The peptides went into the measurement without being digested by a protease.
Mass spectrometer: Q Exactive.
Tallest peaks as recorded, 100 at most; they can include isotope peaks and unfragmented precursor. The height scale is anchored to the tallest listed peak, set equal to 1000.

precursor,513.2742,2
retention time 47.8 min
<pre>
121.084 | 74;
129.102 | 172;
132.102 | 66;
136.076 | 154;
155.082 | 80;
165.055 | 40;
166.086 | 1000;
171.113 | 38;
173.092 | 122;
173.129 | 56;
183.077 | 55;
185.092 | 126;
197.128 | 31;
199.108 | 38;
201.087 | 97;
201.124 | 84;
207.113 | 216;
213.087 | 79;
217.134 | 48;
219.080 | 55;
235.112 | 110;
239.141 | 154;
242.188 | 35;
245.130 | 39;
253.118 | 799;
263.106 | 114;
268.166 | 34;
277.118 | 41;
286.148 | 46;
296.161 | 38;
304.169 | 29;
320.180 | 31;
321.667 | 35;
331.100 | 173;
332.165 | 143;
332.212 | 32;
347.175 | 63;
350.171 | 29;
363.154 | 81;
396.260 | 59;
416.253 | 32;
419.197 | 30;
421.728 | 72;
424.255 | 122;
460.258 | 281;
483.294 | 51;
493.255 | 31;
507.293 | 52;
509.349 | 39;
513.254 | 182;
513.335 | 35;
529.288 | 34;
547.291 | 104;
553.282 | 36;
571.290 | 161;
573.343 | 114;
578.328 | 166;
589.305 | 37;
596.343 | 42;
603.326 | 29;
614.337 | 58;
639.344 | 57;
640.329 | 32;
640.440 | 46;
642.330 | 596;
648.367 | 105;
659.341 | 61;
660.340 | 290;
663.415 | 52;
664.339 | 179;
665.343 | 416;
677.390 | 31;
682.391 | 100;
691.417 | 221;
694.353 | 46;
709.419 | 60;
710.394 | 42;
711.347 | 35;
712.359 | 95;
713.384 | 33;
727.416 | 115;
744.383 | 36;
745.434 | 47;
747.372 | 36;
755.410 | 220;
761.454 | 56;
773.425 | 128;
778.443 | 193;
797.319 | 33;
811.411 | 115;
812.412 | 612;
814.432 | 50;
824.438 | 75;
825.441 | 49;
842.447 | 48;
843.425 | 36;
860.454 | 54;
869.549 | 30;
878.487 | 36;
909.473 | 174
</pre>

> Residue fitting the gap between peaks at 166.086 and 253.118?
Gap 87.032: serine (S), residue mass 87.032.

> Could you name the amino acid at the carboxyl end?
It is phenylalanine (F).

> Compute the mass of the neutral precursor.
1024.534 Da, found by subtracting 1.00728 from the m/z and multiplying the difference by 2.

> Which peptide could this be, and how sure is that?
1. EALKM(ox)ALSF, 99%

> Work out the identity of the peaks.
y1 at 166.09; a2 at 173.09; b2-H2O at 183.08; b2 at 201.09; y2-H2O at 235.11; y2 at 253.12; b5-H2O++ at 286.15; b3-H2O at 296.16; b6-H2O++ at 321.67; int M(ox)AL at 332.17; int KM(ox)A at 347.18; int M(ox)ALS at 419.20; b8-H2O++ at 421.73; b4-H2O at 424.26; int ALKM(ox) at 460.26; b5-H2O at 571.29; b5 at 589.31; b6-CH4SO at 596.34; b6-H2O at 642.33; y6-CH4SO at 648.37; b6 at 660.34; y6-H2O at 694.35; b7-CH4SO at 709.42; b7-H2O at 755.41; y7-CH4SO at 761.45; b7 at 773.43; b8-H2O at 842.45; b8-NH3 at 843.43; b8 at 860.45; y8-H2O at 878.49

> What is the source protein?
COP9 signalosome complex subunit 1 (GPS1, Q13098), residues 73 to 81.

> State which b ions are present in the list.
b2, b5, b6, b7 and b8.